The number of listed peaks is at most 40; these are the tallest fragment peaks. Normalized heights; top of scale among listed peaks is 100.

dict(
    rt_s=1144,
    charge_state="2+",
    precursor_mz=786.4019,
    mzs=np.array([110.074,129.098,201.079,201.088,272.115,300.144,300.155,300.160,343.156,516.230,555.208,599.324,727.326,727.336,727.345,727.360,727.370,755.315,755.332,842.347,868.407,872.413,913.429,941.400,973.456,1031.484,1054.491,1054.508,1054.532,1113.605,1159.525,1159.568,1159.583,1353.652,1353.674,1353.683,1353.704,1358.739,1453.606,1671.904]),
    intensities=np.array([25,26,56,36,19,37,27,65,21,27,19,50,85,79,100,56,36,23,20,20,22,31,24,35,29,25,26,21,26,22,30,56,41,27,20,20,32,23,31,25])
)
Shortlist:
  AEVIWTSSDHQVLS | 0.90
Modified residues: none | Theoretical neutral mass: 1570.7627 Da | Mass error: +16.9 ppm | Explained intensity: 20% | Bond coverage: 6 of 13 | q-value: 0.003 | Source protein: Programmed cell death 1 ligand 1 (CD274, Q9NZQ7) | Species: Homo sapiens | Neutral mass: 1570.789 Da
Assignments: 599.324: b5; 201.088: b2; 872.413: y8; 1159.525: y10; 973.456: y9; 1353.652: b12; 300.155: b3; 110.074: imm H; 1353.683: y12-H2O

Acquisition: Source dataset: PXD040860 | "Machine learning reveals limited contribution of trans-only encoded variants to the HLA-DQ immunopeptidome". Taxon: Homo sapiens. Sample details: run type: fraction series; strain: IHW09060; material: HLA-homozygous B lymphoblastoid cells; medium: RPMI with 15% fetal bovine serum and sodium pyruvate; extract: HLA-DQ-bound peptides (SPVL3 antibody affinity eluate); fraction: RP-HPLC fraction 21. Data were acquired on peptides that had not been treated with a protease. Instrument used: TripleTOF 5600.